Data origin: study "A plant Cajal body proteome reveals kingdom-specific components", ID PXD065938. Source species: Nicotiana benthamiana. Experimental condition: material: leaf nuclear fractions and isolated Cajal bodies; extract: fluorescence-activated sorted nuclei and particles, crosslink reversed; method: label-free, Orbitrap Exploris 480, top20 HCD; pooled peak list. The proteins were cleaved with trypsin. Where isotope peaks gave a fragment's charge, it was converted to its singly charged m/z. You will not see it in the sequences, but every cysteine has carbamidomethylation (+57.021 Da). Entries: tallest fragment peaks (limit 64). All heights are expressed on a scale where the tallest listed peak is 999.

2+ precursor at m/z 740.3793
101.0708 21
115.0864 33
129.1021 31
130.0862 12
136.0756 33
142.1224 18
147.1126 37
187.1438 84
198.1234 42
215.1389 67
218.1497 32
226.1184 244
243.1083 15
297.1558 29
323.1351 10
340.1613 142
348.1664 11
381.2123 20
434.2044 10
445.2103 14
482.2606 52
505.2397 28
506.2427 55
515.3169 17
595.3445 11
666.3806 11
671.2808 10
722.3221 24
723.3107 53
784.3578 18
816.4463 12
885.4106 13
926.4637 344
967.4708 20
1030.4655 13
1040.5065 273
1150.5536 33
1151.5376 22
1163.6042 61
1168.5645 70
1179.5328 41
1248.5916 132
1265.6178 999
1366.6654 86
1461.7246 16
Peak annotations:
147.11,y1 +K
218.15,y2 +A
381.21,y3 +Y
482.26,y4 +T
595.34,y5 +I
666.38,y6 +A
926.46,y8 +PM(+31.99)
1040.51,y9 +N
1168.56,y10 +Q
1265.62,y11 +P
1366.67,y12 +T
215.14,b2 +IT
885.41,b8
129.10,y1-18
130.09,y1-17
1150.55,y10-18
1151.54,y10-17
1248.59,y11-17
187.14,a2
198.12,internal-PQ-28
226.12,internal-PQ
243.11,internal-QN
340.16,internal-PQN
445.21,internal-PM(+31.99)AI
671.28,internal-PQNPM(+31.99)A
101.07,Q immonium
136.08,Y immonium
Peptide candidates:
1) ITPQNPM(+31.99)AITYAK, 90%
Mods: dioxidation on M7 | Error: +0.1 ppm | Bonds covered: 11 of 12 | Precursor neutral mass: 1478.744 Da | Order taken from the database: P6-M7